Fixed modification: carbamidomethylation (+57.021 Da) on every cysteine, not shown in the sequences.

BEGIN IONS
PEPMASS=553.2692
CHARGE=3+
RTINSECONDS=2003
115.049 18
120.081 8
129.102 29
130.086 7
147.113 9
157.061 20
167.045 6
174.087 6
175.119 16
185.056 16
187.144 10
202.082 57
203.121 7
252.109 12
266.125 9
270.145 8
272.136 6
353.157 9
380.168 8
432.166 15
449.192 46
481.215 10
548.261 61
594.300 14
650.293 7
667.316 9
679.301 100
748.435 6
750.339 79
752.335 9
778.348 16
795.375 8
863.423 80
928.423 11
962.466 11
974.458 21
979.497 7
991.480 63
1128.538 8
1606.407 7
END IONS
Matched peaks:
- y1, 175.12
- y3, 449.19
- y4, 548.26
- y5, 679.30
- y6, 750.34
- y7, 863.42
- y8, 991.48
- y9, 1128.54
- b2, 202.08
- b6, 667.32
- b7, 795.38
- b9, 979.50
- y2-17, 272.14
- y3-17, 432.17
- y8-17, 974.46
- b2-17, 185.06
- b6-17, 650.29
- b7-17, 778.35
- b9-17, 962.47
- a2, 174.09
- int(NH), 252.11
- int(HQ), 266.13
- int(TNH), 353.16
- int(NHQ), 380.17
- int(TNHQ), 481.22
Match: SNLTNHQLAMVCNR, 0.99
Modified residues: only the fixed ones
Elemental formula: C66H112N24O22S2
Theoretical neutral mass: 1656.7824 Da
Error: +2.0 ppm
Cleavages seen: 9 of 13
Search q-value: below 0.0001
Source protein: Calcium-transporting ATPase (SMA1, Q27779)
Precursor neutral mass: 1656.786 Da

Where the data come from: Sample: Schistosoma mansoni. The sample: material: esophageal fragment; time: adult, 45 days after mouse infection. The protease here was trypsin.